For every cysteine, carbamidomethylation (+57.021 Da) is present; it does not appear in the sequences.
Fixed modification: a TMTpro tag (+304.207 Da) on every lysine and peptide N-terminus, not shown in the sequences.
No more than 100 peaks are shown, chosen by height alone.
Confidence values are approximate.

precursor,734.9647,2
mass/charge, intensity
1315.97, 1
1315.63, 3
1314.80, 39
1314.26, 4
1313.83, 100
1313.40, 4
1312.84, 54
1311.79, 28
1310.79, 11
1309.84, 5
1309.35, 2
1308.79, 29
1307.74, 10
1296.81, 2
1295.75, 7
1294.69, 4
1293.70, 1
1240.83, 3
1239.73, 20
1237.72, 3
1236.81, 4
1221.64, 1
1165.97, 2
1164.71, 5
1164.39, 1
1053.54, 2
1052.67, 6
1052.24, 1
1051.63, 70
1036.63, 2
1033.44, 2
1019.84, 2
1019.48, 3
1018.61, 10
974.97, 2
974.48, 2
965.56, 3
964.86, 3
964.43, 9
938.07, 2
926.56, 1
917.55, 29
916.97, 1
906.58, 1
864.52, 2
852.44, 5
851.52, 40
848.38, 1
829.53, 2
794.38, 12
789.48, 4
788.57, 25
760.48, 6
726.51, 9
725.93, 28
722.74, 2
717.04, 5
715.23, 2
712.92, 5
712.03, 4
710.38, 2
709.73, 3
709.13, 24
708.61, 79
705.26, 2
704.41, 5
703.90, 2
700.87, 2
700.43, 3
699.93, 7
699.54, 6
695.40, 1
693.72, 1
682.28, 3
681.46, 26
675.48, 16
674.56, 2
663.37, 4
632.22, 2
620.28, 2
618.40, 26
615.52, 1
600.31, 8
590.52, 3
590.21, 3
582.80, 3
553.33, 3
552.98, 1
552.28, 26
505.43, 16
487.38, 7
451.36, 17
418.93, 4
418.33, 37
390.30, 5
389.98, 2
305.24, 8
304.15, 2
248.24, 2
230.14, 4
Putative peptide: LSLGIETK
Conf.: near certain
Mods: only the fixed ones
Molecular formula: C54[13C]14H119N11[15N]4O19
Error: -0.6 ppm
Matched intensity: 42%
Bonds covered: 7 of 7
Protein match: Chaperone protein DnaK (dnaK, A0ABY3WRG9)
Residues: 373-380
Protein's organism: Streptomyces formicae
Measured neutral mass: 1467.915 Da
Assignments:
  390.30 a1
  418.33 b1
  451.36 y1
  487.38 b2-H2O
  505.43 b2
  552.28 y2
  590.52 a3
  600.31 b3-H2O
  618.40 b3
  663.37 y3-H2O
  675.48 b4
  681.46 y3
  682.28 y3 13C
  725.93 p-H2O++
  760.48 a5
  788.57 b5
  789.48 b5 13C
  794.38 y4
  851.52 y5
  852.44 y5 13C
  917.55 b6
  1018.61 b7
  1019.48 b7 13C
  1051.63 y7

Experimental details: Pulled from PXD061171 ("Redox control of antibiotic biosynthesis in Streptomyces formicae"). In terms of species, the sample is from Streptomyces formicae. Sample details: material: whole-cell biomass; medium: SFM agar; time: 5 days growth. The protease used was trypsin. The instrument was Orbitrap Eclipse, and the fragmentation method was CID. Low-resolution MS/MS; allow 0.5 m/z on fragment masses.